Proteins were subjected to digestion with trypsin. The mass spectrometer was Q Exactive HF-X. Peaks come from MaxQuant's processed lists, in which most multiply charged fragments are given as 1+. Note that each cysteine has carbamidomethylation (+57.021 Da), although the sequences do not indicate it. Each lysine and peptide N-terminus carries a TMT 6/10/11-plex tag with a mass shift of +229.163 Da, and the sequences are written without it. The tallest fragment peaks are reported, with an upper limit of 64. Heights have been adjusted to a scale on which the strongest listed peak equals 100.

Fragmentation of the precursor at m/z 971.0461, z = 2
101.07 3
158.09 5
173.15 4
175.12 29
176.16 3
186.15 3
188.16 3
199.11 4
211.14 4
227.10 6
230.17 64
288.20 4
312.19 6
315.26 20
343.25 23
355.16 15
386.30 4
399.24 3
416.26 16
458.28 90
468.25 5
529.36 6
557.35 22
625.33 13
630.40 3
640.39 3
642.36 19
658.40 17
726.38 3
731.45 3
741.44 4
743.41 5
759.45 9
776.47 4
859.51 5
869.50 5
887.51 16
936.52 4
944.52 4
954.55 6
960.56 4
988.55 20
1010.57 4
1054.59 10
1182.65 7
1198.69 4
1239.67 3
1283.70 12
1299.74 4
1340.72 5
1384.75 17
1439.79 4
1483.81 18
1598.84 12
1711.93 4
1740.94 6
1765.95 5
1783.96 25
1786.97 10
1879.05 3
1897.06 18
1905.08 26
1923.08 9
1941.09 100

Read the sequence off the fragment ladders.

With m/z 971.0461 and charge 2+, the precursor has a neutral mass of 1940.078 Da.

y series (read from the C-terminus; start 19.018, water plus a proton):
y1 175.12: +156.10 = R
y2 288.20: +113.08 = L/I
y3 416.26: +128.06 = Q
y5 642.36: +226.10 = perhaps E + P (order unknown)
y6 743.41: +101.05 = T
y 1054.59: +311.18 = a gap, left open
y 1182.65: +128.06 = Q
y 1283.70: +101.05 = T
y 1384.75: +101.05 = T
y 1483.81: +99.06 = V
y 1598.84: +115.03 = D
MH+ exceeds the last y ion by 342.24, corresponding to L/I with the terminal +229.16

Series: b; read from: N-terminus; start: a proton (1.007):
b1 343.25: +342.24 = L/I with the terminal +229.16
b2 458.28: +115.03 = D
b3 557.35: +99.07 = V
b4 658.40: +101.05 = T
b5 759.45: +101.05 = T
b6 887.51: +128.06 = Q
b7 988.55: +101.04 = T
b9 1198.69: +210.14 = perhaps L/I + P (order unknown)
b10 1299.74: +101.05 = T

From these steps alone: LDVTTQT[gap 210.14]T[gap 226.10]QLR. Mass does not tell L from I, so L stands for either.

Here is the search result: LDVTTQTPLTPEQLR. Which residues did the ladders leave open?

210.14: PL, 210.137 by calculation
226.10: PE, 226.095 by calculation
Calculated mass 1940.078 Da; observed 1940.078 Da.

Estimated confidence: 0.99
Peak identities:
101.07: imm(Q)
158.09: y1-17
175.12: y1
199.11: int(TP)
211.14: int(PL)
227.10: int(PE)
230.17: intact tag
288.20: y2
312.19: int(TPL)
315.26: a1
343.25: b1
355.16: int(PEQ)
399.24: y3-17
416.26: y3
458.28: b2
468.25: int(PEQL)
529.36: a3
557.35: b3
625.33: y5-17
630.40: a4
640.39: b4-18
642.36: y5
658.40: b4
726.38: y6-17
731.45: a5
741.44: b5-18
743.41: y6
759.45: b5
859.51: a6
869.50: b6-18
887.51: b6
936.52: y8-17
960.56: a7
988.55: b7
1054.59: y9
1182.65: y10
1198.69: b9
1283.70: y11
1299.74: b10
1384.75: y12
1483.81: y13
1598.84: y14
1941.09: parent